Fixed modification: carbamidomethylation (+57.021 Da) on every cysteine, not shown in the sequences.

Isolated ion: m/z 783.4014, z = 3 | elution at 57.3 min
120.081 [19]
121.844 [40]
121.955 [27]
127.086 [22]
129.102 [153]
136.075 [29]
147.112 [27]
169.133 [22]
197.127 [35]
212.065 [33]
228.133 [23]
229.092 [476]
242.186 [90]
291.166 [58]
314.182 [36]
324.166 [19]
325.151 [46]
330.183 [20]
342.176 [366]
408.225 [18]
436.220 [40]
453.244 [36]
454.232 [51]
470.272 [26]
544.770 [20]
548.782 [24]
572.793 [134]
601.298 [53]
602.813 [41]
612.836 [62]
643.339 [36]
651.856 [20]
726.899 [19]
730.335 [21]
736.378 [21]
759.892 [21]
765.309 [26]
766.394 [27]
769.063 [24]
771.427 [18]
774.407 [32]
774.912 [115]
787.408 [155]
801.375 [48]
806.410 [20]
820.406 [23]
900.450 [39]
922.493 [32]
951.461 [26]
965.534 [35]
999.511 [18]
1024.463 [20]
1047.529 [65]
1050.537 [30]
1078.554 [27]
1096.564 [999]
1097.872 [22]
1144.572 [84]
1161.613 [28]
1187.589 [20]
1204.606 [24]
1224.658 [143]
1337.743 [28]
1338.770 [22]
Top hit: VPVNWSHVNK(+43.01)PPYPALGGNMK
Reliability: very low
Other possibilities: (+43.01)-VPVNWSHVNKPPYPALGGNMK - very low
The fragments leave the site open.
Ions assigned under the best match: 147.112: y1, 787.408: y8, 1047.529: y10, 1144.572: y11, 572.793: y11^2+, 197.127: b2, 820.406: b7, 1204.606: b10, 602.813: b10^2+, 129.102: y1-H2O, 1187.589: b10-NH3, 169.133: a2, 136.075: immonium Y

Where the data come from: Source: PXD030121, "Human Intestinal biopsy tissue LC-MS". Taxonomy: Homo sapiens. The sample: material: colon biopsy tissue; clinical group: severe ulcerative colitis; treatment: none (no infliximab history). Digested with trypsin. Acquisition details: instrument Orbitrap Exploris 480, fragmentation HCD.